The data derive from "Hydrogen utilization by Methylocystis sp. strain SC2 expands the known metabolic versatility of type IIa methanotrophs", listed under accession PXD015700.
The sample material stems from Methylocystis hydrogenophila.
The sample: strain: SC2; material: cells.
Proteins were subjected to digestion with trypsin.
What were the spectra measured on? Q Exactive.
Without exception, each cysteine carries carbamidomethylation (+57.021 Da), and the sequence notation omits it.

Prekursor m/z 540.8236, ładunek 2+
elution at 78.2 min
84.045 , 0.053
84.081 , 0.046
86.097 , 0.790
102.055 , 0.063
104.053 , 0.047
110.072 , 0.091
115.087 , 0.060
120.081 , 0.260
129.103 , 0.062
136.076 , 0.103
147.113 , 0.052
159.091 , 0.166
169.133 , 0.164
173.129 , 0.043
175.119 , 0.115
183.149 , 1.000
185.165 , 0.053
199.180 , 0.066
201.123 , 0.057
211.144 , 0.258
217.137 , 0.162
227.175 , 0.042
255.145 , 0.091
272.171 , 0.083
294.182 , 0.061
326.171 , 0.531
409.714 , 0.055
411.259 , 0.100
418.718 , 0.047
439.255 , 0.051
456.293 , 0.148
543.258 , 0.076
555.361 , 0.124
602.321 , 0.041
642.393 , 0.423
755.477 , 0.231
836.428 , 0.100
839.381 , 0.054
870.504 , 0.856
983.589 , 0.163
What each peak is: 86.097 is L/I immonium | 173.129 is int IS-CO | 175.119 is y1 | 183.149 is a2 | 201.123 is int IS | 211.144 is b2 | 255.145 is y2-NH3 | 272.171 is y2 | 326.171 is b3 | 411.259 is a4 | 439.255 is b4 | 456.293 is y4 | 555.361 is y5 | 642.393 is y6 | 755.477 is y7 | 870.504 is y8 | 983.589 is y9
Possible peptides:
1) PIDISVALPR (fairly high)
Mods: none; Calculated monoisotopic mass: 1079.6339 Da; Explained intensity: 72%; Order not fixed by the main ion series: A7-L8